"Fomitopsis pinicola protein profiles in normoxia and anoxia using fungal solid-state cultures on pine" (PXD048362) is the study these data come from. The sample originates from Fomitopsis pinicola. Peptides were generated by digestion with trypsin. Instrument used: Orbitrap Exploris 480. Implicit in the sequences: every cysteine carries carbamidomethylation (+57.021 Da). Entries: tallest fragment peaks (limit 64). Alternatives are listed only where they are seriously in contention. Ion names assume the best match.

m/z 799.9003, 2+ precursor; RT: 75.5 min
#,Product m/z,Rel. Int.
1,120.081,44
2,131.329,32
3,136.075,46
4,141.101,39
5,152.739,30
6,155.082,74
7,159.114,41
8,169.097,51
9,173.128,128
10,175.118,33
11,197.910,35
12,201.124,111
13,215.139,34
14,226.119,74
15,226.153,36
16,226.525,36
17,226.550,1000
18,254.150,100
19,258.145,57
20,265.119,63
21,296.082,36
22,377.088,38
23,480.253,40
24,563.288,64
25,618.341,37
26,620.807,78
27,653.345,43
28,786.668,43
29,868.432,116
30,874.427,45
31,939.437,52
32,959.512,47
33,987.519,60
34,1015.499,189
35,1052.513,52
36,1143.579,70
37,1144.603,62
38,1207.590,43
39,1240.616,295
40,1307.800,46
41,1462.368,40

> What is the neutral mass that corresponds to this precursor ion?
Neutral mass = 2 × (m/z − 1.00728) = 1597.786 Da.

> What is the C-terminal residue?
R, that is, arginine.

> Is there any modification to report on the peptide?
None.

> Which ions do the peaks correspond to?
175.12	y1+ +R
618.34	y5+
868.43	y7+ +SY
1015.50	y8+ +F
1143.58	y9+ +Q
1240.62	y10+ +P
620.81	y10++
201.12	b2+ +SL
258.15	b3+ +G
1052.51	b10+
563.29	y9-H2O++
173.13	a2+
120.08	imm F
136.08	imm Y

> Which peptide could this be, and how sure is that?
SLGTPQFSYAWVSR
Estimated probability: 0.99

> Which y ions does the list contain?
y1, y5, y7, y8, y9 and y10.

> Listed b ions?
b2, b3 and b10.

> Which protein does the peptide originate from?
Endoplasmic reticulum protein (FOMPIDRAFT_1024353, S8FBZ7, Fomitopsis schrenkii), residues 56 to 69.